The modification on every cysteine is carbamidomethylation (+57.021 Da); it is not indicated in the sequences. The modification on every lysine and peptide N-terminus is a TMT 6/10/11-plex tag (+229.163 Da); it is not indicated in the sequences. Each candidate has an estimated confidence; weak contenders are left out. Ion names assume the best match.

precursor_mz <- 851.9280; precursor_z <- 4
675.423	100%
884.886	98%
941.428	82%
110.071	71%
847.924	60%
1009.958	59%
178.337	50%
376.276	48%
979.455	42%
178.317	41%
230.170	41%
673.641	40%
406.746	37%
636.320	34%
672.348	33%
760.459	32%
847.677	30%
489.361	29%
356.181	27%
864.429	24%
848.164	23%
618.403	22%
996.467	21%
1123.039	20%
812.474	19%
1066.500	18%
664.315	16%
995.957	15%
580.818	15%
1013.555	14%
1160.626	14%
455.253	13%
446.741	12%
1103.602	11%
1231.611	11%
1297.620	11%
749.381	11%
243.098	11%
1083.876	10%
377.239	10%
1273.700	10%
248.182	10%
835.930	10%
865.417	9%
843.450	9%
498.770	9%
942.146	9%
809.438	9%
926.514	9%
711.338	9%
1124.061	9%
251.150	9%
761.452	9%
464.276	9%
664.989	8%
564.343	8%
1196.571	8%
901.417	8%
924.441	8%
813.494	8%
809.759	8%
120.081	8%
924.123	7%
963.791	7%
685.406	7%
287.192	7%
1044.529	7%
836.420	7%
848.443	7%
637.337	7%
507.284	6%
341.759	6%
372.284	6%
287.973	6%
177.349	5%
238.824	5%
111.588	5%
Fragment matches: 376.276 (y(1) +K), 489.361 (y(2) +I), 618.403 (y(3) +E), 675.423 (y(4) +G), 406.746 (y(5) 2+ +H), 1013.555 (y(7) +SN), 507.284 (y(7) 2+), 1160.626 (y(8) +F), 580.818 (y(8) 2+), 1273.700 (y(9) +L), 377.239 (b(1) +F), 464.276 (b(2) +S), 636.320 (b(4) +GD), 864.429 (b(6) +LD), 979.455 (b(7) +D), 884.886 (b(13) 2+), 941.428 (b(14) 2+ +L), 1009.958 (b(15) 2+ +H), 673.641 (b(15) 3+), 1066.500 (b(16) 2+ +I), 711.338 (b(16) 3+), 1123.039 (b(17) 2+ +L), 1196.571 (b(18) 2+ +F), 455.253 (y(6)-NH3 2+), 498.770 (y(7)-NH3 2+), 847.677 (prec-NH3 4+), 251.150 (int. LH), 110.071 (Imm-H), 120.081 (Imm-F), 230.170 (whole tag), 847.924 (prec-NH3 4+ iso1)
Top hit: FSGDLDDQTCREDLHILFSNHGEIK
Match confidence: very high
Modifications: only the fixed ones
Elemental formula: C142[13C]8H232N38[15N]2O48S
Monoisotopic mass: 3403.6872 Da
Precursor error: -1.3 ppm
Matched intensity: 63%
Cleavages seen: 16 of 24
Protein match: Lupus La protein (SSB, P05455)
Precursor neutral mass: 3403.683 Da
Order not shown by the fragments: G3-D4, L5-D6, Q8-D13, S19-N20

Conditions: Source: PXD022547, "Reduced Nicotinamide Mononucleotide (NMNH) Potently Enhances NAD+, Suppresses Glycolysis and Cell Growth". Source species: Homo sapiens. Sample details: material: cultured cells. The digesting enzyme was trypsin. Instrument used: Orbitrap Fusion Lumos. Fragmentation used: HCD.